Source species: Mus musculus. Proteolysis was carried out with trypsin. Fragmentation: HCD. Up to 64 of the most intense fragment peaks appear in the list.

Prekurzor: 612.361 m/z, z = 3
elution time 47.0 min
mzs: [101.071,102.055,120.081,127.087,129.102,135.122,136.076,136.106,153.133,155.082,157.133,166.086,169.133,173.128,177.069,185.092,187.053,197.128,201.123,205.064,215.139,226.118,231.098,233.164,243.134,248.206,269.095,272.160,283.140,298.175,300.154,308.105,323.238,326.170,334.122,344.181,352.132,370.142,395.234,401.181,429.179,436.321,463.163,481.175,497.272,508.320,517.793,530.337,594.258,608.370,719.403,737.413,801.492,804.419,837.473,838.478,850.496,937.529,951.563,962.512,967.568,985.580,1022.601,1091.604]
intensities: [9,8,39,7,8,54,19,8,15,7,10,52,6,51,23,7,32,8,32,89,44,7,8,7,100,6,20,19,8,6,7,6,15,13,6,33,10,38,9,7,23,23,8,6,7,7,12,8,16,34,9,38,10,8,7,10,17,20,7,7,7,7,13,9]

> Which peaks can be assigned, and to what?
153.133 (y_1 +K[Label:13C(6)]) | 323.238 (y_3 +GL) | 436.321 (y_4 +L) | 608.370 (y_6 +GD) | 737.413 (y_7 +E) | 850.496 (y_8 +L) | 937.529 (y_9 +S) | 517.793 (y_10²⁺ +P) | 1091.604 (y_11 +G) | 248.206 (b_2 +LK[Label:13C(6)]) | 530.337 (b_5 +GPQ) | 801.492 (b_8 +ITG) | 985.580 (b_10 +PS) | 135.122 (y_1-H2O) | 136.106 (y_1-NH3) | 719.403 (y_7-H2O) | 967.568 (b_10-H2O) | 272.160 (internal-ITG) | 283.140 (internal-GPQ) | 298.175 (internal-PSL) | 300.154 (internal-LEG) | 497.272 (internal-PQITG) | 101.071 (imm Q) | 102.055 (imm E)

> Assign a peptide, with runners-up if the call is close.
LK[Label:13C(6)]GPQITGPSLEGDLGLK[Label:13C(6)] (very strong, 99%)

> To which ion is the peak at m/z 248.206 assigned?
The ion b_2 gives the peak at m/z 248.206; it corresponds to the first 2 residues (LK), charge 1+.

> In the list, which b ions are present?
b2, b5, b8 and b10.

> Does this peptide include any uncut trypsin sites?
None.

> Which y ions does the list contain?
y1, y3, y4, y6, y7, y8, y9, y10 and y11.